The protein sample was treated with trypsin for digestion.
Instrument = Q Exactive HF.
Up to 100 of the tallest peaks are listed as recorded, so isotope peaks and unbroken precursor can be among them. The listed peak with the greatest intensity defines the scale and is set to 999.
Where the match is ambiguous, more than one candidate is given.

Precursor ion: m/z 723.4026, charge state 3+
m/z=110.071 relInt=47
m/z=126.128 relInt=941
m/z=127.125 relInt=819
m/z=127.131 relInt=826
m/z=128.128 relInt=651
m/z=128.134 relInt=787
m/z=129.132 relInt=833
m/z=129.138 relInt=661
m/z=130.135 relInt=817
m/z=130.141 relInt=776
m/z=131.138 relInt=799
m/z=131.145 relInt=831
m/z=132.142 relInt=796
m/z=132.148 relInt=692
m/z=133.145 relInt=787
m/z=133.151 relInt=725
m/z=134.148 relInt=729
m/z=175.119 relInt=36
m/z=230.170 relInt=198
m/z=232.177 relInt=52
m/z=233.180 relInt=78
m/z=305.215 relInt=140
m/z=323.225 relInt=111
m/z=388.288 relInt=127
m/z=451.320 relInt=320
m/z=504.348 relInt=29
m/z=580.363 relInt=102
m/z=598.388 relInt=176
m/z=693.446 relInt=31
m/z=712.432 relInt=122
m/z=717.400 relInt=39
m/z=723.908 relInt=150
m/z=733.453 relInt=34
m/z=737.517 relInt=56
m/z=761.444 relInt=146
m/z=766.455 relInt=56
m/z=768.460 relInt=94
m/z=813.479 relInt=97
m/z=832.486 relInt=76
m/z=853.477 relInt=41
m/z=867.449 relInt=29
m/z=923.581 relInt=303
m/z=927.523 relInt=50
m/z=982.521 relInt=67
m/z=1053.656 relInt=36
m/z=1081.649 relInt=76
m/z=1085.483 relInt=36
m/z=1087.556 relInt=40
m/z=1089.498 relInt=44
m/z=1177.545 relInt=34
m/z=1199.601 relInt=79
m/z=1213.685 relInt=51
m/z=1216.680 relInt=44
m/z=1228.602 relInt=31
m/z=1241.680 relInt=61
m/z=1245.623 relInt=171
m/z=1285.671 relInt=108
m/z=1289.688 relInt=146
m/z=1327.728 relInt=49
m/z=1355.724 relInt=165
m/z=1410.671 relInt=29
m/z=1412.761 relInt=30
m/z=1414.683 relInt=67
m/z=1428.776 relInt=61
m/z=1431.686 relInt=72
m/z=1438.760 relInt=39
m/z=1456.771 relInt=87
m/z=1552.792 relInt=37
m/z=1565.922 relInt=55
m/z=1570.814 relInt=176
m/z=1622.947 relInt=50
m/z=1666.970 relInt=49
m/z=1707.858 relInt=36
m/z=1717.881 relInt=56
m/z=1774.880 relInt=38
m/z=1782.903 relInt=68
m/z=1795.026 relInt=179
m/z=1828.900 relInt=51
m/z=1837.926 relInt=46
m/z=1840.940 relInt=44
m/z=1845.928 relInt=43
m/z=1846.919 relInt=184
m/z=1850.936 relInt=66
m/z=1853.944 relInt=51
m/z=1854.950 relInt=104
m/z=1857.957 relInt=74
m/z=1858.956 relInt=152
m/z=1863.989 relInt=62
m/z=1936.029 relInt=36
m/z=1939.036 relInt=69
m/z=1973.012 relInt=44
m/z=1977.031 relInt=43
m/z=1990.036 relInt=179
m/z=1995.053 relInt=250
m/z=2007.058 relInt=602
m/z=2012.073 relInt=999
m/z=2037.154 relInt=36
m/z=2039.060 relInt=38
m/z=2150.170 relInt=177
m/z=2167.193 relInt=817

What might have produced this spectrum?
  [TMTpro]-K[TMTpro]ADGTC[Carbamidomethyl]NTNFK[TMTpro], probability 99%

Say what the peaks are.
126.128 (tag reporter); 129.132 (tag reporter); 131.145 (tag reporter); 127.131 (tag reporter); 127.125 (tag reporter); 130.135 (tag reporter); 131.138 (tag reporter); 132.142 (tag reporter); 128.134 (tag reporter); 133.145 (tag reporter); 130.141 (tag reporter); 134.148 (tag reporter); 133.151 (tag reporter); 132.148 (tag reporter); 129.138 (tag reporter); 128.128 (tag reporter); 451.320 (y1); 923.581 (b3); 598.388 (y2); 1570.814 (b9); 1245.623 (y8); 1355.724 (b7); 305.215 (tag ion); 712.432 (y3); 813.479 (y4); 1456.771 (b8); 1081.649 (b5); 1431.686 (y10); 1241.680 (b6); 1428.776 (a8); 1717.881 (b10); 737.517 (b1); 1213.685 (a6); 927.523 (y5); 1327.728 (a7); 1087.556 (y6); 1438.760 (b8-H2O); 717.400 (parent-H2O+++); 1552.792 (b9-H2O); 1053.656 (a5); 1228.602 (y8-NH3)

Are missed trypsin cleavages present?
1 found, after K1.

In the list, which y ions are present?
y1, y2, y3, y4, y5, y6, y8 and y10.

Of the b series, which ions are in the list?
b1, b3, b5, b6, b7, b8, b9 and b10.

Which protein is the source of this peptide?
Inositol-trisphosphate 3-kinase C (Itpkc, Q80ZG2), residues 554 to 564.